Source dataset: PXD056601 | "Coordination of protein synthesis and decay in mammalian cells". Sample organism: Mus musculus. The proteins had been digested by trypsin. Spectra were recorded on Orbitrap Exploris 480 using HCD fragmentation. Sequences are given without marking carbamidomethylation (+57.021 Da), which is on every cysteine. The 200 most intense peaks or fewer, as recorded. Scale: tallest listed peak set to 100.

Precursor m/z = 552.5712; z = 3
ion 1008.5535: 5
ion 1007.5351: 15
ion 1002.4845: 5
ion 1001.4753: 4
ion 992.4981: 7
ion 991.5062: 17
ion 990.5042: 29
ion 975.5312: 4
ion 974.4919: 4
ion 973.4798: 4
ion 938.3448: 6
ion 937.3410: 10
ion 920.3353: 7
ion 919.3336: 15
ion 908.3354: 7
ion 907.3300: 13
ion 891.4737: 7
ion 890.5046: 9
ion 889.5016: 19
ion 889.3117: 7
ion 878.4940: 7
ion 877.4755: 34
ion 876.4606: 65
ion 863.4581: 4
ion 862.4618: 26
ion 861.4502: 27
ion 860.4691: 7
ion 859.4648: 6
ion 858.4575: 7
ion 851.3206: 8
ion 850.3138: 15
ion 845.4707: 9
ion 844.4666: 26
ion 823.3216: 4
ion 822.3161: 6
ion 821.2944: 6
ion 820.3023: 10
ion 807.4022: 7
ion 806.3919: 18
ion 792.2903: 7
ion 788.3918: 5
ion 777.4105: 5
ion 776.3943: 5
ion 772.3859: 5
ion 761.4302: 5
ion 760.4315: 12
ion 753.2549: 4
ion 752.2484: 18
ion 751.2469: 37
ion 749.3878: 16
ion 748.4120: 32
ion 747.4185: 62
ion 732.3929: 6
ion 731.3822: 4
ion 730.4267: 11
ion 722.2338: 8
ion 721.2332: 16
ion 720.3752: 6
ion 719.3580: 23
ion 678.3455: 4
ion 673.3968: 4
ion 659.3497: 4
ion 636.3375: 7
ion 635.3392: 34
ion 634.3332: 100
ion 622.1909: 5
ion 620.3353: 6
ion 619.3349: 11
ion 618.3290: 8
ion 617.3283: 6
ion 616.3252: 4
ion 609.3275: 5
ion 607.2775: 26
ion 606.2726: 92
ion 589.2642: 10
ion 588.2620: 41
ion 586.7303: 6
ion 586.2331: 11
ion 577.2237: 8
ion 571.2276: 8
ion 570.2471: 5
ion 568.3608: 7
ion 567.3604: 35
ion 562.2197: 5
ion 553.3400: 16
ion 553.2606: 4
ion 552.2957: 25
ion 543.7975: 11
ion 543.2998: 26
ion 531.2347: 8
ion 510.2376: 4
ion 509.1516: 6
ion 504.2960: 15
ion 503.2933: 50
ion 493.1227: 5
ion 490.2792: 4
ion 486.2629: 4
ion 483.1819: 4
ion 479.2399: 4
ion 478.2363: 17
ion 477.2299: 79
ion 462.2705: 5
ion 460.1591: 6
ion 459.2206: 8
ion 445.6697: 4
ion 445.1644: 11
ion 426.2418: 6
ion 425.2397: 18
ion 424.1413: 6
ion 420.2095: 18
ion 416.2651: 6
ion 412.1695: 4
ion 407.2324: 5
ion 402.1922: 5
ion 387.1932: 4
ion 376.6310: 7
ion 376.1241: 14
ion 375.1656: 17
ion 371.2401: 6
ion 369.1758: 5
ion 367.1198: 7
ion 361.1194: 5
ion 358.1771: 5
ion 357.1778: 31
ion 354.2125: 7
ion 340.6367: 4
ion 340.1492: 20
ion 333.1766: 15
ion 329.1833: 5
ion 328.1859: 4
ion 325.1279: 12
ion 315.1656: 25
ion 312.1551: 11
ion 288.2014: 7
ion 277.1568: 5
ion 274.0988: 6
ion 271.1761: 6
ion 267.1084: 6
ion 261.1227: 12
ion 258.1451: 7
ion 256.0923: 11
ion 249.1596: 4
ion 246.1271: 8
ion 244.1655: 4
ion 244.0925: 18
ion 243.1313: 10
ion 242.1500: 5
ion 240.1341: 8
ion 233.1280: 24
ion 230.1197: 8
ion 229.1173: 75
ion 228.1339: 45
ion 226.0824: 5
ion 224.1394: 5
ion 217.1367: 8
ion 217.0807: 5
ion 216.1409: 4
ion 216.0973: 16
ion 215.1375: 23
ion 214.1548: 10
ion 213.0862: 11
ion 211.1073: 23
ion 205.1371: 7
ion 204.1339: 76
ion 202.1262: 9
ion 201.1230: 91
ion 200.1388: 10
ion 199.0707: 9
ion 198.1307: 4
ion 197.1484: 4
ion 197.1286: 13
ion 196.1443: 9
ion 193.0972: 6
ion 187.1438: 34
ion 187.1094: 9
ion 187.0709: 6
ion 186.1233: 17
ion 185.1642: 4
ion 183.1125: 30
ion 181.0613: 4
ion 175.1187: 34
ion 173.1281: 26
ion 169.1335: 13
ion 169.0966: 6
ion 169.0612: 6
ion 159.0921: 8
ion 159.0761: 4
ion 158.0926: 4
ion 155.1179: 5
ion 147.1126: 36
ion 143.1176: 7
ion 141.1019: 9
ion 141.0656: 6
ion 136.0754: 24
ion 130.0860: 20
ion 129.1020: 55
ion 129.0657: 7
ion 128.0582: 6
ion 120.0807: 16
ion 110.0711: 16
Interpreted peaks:
147.1126 → y1
204.1339 → y2
333.1766 → y3
420.2095 → y4
477.2299 → y5
606.2726 → y6
719.3580 → y7
806.3919 → y8
229.1173 → b2
328.1859 → b3
751.2469 → b7
850.3138 → b8
937.3410 → b9
129.1020 → y1-H2O
130.0860 → y1-NH3
186.1233 → y2-H2O
187.1094 → y2-NH3
315.1656 → y3-H2O
459.2206 → y5-H2O
588.2620 → y6-H2O
211.1073 → b2-H2O
919.3336 → b9-H2O
201.1230 → a2
822.3161 → a8
240.1341 → VSA-H2O internal
258.1451 → VSA internal
202.1262 → a2 13C
205.1371 → y2 13C
230.1197 → b2 13C
478.2363 → y5 13C
479.2399 → y5 13C2
589.2642 → y6-H2O 13C
607.2775 → y6 13C
752.2484 → b7 13C
753.2549 → b7 13C2
807.4022 → y8 13C
823.3216 → a8 13C
851.3206 → b8 13C
920.3353 → b9-H2O 13C
938.3448 → b9 13C
Sequence: VEVSAPDVSIEGSEGK + an iron(III) ion in place of three protons (+52.911 Da) (site open) (90%)
Protein match: AHNAK nucleoprotein (Ahnak, E9Q616)
Organism: Mus musculus
Observed mass: 1654.692 Da